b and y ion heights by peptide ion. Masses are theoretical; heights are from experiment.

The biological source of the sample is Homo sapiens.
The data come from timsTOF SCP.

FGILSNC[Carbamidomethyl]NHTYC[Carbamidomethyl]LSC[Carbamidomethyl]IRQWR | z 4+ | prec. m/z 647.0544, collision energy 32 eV
318.181 / 69 (b3)
361.198 / 62 (y2)
431.265 / 31 (b4)
489.257 / 37 (y3)
518.297 / 100 (b5)
559.798 / 6 (y8^2)
721.345 / 57 (y10^2)
734.311 / 41 (b12^2)
771.869 / 16 (y11^2)
840.398 / 49 (y12^2)
897.420 / 27 (y13^2)
977.435 / 24 (y14^2)
1077.973 / 27 (y16^2)

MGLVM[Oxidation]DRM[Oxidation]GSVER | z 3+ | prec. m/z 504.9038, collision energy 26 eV
302.153 / 76 (b3)
410.196 / 100 (b7^2)
425.714 / 32 (y7^2)
547.283 / 100 (y5)
548.257 / 71 (b5)
556.745 / 48 (y9^2)
606.279 / 77 (y10^2)
662.821 / 82 (y11^2)
691.332 / 76 (y12^2)

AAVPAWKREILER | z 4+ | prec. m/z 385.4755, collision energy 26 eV
408.240 / 52 (y6^2)
417.246 / 21 (y3)
472.288 / 63 (y7^2)
530.330 / 41 (y4)
565.327 / 100 (y8^2)
600.846 / 50 (y9^2)
659.372 / 29 (y5)
1122.642 / 8 (b10)

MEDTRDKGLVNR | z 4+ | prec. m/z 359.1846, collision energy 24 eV
289.162 / 63 (y2)
388.230 / 80 (y3)
501.314 / 10 (y4)
529.807 / 100 (y9^2)
558.336 / 37 (y5)
587.320 / 100 (y10^2)

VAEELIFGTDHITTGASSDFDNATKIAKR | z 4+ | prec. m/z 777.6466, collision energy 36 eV
300.155 / 52 (b3)
303.214 / 51 (y2)
374.251 / 69 (y3)
429.198 / 64 (b4)
451.283 / 71 (y8^2)
487.335 / 72 (y4)
508.796 / 72 (y9^2)
542.282 / 100 (b5)
582.330 / 61 (y10^2)
615.430 / 33 (y5)
639.844 / 81 (y11^2)
655.366 / 35 (b6)
663.340 / 47 (b12^2)
683.360 / 10 (y12^2)
716.478 / 21 (y6)
726.876 / 40 (y13^2)
762.394 / 47 (y14^2)
764.388 / 64 (b14^2)
787.515 / 43 (y7)
790.905 / 52 (y15^2)
802.435 / 9 (b7)
841.429 / 10 (y16^2)
891.953 / 43 (y17^2)
901.558 / 31 (y8)
915.449 / 12 (b18^2)
948.495 / 50 (y18^2)
960.504 / 10 (b9)
1016.585 / 92 (y9)
1163.653 / 49 (y10)
1227.106 / 78 (y23^2)

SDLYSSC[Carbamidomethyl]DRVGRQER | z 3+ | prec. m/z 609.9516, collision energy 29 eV
304.162 / 23 (y2)
316.150 / 100 (b3)
432.220 / 17 (y3)
450.760 / 19 (y7^2)
631.805 / 35 (y10^2)
645.343 / 32 (y5)
675.321 / 38 (y11^2)
698.817 / 44 (b12^2)
756.852 / 40 (y12^2)

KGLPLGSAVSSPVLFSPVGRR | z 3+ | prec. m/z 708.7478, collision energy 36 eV
299.208 / 60 (b3)
331.220 / 42 (y2)
396.261 / 37 (b4)
466.277 / 55 (y8^2)
499.287 / 73 (b11^2)
509.345 / 50 (b5)
547.814 / 34 (b12^2)
566.366 / 49 (b6)
584.363 / 37 (y5)
597.348 / 15 (b13^2)
607.854 / 54 (y11^2)
651.370 / 42 (y12^2)
653.398 / 44 (b7)
671.395 / 51 (y6)
700.904 / 29 (y13^2)
724.435 / 44 (b8)
727.424 / 16 (b15^2)
736.423 / 24 (y14^2)
770.940 / 22 (b16^2)
779.939 / 59 (y15^2)
808.449 / 77 (y16^2)
818.463 / 51 (y7)
819.467 / 56 (b17^2)
864.991 / 68 (y17^2)
913.518 / 100 (y18^2)
931.547 / 38 (y8)
997.568 / 30 (b11)
998.571 / 60 (y20^2)
1127.668 / 40 (y10)

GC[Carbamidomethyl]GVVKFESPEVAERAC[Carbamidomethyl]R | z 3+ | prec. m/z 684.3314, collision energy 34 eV
275.081 / 52 (b3)
431.222 / 66 (y7^2)
473.218 / 16 (b5)
544.269 / 100 (y9^2)
562.288 / 59 (y4)
587.785 / 39 (y10^2)
595.779 / 23 (b11^2)
652.307 / 56 (y11^2)
691.330 / 27 (y5)
725.841 / 69 (y12^2)
745.353 / 40 (b14^2)
789.888 / 51 (y13^2)
839.422 / 47 (y14^2)
861.436 / 23 (y7)
917.467 / 30 (y16^2)

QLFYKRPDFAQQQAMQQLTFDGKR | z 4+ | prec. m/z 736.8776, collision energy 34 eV
360.235 / 88 (y3)
362.193 / 65 (y6^2)
389.218 / 50 (b3)
418.735 / 47 (y7^2)
418.742 / 45 (b6^2)
475.262 / 75 (y4)
482.764 / 100 (y8^2)
524.782 / 49 (b8^2)
622.331 / 74 (y5)
633.835 / 22 (b10^2)
647.832 / 49 (y11^2)
697.864 / 58 (b11^2)
711.862 / 60 (y12^2)
723.378 / 85 (y6)
761.894 / 85 (b12^2)
825.923 / 70 (b13^2)
836.462 / 27 (y7)
836.478 / 65 (b6)
861.442 / 44 (b14^2)
926.962 / 24 (b15^2)
964.521 / 40 (y8)
1055.013 / 25 (y18^2)
1092.580 / 45 (y9)
1223.620 / 10 (y10)